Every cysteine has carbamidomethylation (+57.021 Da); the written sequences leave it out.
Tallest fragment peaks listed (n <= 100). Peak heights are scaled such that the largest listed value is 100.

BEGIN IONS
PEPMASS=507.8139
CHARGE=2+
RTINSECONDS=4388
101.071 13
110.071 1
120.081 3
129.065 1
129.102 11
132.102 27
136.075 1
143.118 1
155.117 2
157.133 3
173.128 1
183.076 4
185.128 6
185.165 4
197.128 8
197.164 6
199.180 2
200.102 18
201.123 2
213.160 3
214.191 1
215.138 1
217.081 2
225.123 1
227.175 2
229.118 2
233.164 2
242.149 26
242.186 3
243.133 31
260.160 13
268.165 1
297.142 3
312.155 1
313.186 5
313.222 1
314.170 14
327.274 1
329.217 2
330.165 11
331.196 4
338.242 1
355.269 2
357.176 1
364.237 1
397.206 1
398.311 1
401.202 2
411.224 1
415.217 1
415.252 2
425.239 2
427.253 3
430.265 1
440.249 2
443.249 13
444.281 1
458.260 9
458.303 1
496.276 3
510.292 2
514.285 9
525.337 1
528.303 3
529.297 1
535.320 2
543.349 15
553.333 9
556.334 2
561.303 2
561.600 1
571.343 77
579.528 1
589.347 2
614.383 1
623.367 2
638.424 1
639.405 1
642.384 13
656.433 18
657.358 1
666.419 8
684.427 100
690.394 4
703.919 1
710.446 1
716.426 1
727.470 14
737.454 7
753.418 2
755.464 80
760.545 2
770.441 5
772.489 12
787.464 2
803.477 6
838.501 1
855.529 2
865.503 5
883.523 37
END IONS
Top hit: KLSEILAQL, probability 0.99
Modified residues: none; Molecular formula: C46H83N11O14; Monoisotopic mass: 1013.6121 Da; Precursor mass error: +1.1 ppm; Bond coverage: 7 of 8; Protein match: Coiled-coil domain-containing protein 15 (CCDC15, Q0P6D6); Protein positions: 834-842; Measured neutral mass: 1013.613 Da
Peak annotations:
ion	m/z
imm(Q)	101.071
y_1	132.102
internal LA-CO	157.133
internal LS-CO	173.128
internal LA	185.128
internal IL-CO	199.180
internal AQ	200.102
internal LS	201.123
a_2	214.191
internal SE	217.081
internal IL	227.175
y_2-H2O	242.149
b_2	242.186
y_2-NH3	243.133
y_2	260.160
internal LSE-H2O	312.155
y_3-H2O	313.186
y_3-NH3	314.170
b_3	329.217
internal LSE	330.165
y_3	331.196
y_4-NH3	427.253
a_4	430.265
b_4-H2O	440.249
internal LSEI	443.249
y_4	444.281
b_4	458.260
a_5	543.349
b_5-H2O	553.333
b_5	571.343
a_6	656.433
b_6-H2O	666.419
b_6	684.427
a_7	727.470
b_7-H2O	737.454
b_7	755.464
a_8	855.529
b_8	883.523

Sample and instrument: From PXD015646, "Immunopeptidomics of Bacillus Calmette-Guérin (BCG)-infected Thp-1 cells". PMA-differentiated THP-1 cells infected with BCG-GFP; lysis, immunoprecipitation with W6/32 (HLA class I), acid elution, RP-HPLC cleanup into two pooled fractions (odd/even); nanoLC-MS/MS on Orbitrap Fusion Lumos, HCD, searched with no enzyme specificity. The sample: organism: Homo sapiens infected with Mycobacterium bovis BCG; strain: THP-1; material: macrophage-like cells (PMA-differentiated); treatment: infection with BCG-GFP; extract: HLA class I-bound peptides (W6/32 immunoprecipitation); fraction: pooled odd HPLC fractions. The workflow contained no protease digestion step. Spectra were acquired on Orbitrap Fusion Lumos.